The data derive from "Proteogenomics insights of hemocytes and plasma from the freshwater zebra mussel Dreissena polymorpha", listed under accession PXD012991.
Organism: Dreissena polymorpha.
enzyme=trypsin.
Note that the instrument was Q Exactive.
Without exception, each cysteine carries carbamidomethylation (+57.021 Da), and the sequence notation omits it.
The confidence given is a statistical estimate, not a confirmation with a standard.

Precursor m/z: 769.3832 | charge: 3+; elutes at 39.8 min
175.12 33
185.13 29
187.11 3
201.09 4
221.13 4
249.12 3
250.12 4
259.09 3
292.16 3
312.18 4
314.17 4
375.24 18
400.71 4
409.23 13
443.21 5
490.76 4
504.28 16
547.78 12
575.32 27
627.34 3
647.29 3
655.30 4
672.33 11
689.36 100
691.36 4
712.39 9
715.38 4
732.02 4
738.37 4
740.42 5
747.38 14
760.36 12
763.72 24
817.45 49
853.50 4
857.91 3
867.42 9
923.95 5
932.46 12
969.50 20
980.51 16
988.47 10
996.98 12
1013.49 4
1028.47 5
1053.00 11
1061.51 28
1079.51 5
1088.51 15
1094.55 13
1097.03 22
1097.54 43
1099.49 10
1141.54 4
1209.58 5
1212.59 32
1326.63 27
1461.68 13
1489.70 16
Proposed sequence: LAEELRQEQDNYKNAESLR
Assignment confidence: 0.99
Elemental formula: C96H156N30O36
Backbone bonds with an ion: 15 of 18
Source protein: Paramyosin (DPMN_112278, A0A9D4QQI0)
Protein's organism: Dreissena polymorpha
Order taken from the database: L5-R6, Q7-E8, S17-L18
Ion assignments: y1 (175.12), b2 (185.13), int. AE (201.09), int. EE (259.09), int. YK (292.16), b3 (314.17), y3 (375.24), y7-NH3(2+) (400.71), y7(2+) (409.23), b4 (443.21), y8(2+) (490.76), y4 (504.28), y9(2+) (547.78), y5 (575.32), b11-NH3(2+) (655.30), y6-NH3 (672.33), y6 (689.36), b6 (712.39), precursor-NH3(3+) (763.72), y7 (817.45), b14-NH3(2+) (857.91), y14-NH3(2+) (867.42), y15-NH3(2+) (923.95), y15(2+) (932.46), b8 (969.50), y8 (980.51), y16-NH3(2+) (988.47), y16(2+) (996.98), y17-NH3(2+) (1053.00), y17(2+) (1061.51), y18-NH3(2+) (1088.51), y9 (1094.55), y18(2+) (1097.03), y18(2+) isotope (1097.54), y10 (1209.58), b10 (1212.59), b11 (1326.63), b12 (1489.70)